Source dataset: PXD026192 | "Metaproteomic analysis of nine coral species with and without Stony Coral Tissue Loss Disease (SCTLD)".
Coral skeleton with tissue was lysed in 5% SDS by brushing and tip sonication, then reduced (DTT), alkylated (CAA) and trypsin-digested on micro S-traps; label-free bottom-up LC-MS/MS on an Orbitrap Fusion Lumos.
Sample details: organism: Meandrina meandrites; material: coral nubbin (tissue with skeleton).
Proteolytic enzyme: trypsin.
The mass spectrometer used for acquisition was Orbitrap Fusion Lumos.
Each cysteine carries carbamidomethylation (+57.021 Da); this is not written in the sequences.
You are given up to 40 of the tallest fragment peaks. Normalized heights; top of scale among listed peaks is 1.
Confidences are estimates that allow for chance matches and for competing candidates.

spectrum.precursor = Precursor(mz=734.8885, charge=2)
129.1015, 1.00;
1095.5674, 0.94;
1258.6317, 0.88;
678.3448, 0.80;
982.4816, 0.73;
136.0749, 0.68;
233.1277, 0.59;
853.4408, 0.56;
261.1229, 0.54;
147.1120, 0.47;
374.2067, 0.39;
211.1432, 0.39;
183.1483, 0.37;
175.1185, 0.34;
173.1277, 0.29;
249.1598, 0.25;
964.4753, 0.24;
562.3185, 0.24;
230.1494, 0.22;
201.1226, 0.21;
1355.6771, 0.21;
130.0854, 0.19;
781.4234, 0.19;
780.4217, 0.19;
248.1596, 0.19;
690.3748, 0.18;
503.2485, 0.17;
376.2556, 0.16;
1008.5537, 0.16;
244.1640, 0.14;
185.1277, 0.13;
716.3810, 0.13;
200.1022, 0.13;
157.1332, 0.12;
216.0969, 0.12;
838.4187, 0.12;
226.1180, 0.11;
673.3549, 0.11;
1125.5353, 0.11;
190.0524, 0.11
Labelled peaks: {"y_1-H2O+": 129.1015, "y_1-NH3+": 130.0854, "Imm-Y": 136.0749, "y_1+": 147.1120, "a_2+": 183.1483, "b_2+": 211.1432, "internal TK": 230.1494, "internal PY-CO": 233.1277, "internal PY": 261.1229, "b_3+": 374.2067, "y_3+": 376.2556, "internal PYIE": 503.2485, "y_5+": 562.3185, "y_6-NH3+": 673.3549, "y_11++": 678.3448, "y_6+": 690.3748, "y_7+": 853.4408, "b_8+": 964.4753, "y_8+": 982.4816, "y_9+": 1095.5674, "y_10+": 1258.6317, "y_11+": 1355.6771}
Proposed peptide: LPYIEYQGETKK
Confidence: 0.95
PTMs: none
Molecular formula: C68H105N15O21
Calculated mass: 1467.7609 Da
Mass error: +1.0 ppm
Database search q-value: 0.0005
Precursor neutral mass: 1467.762 Da
Order not fixed by the main ion series: T10-K11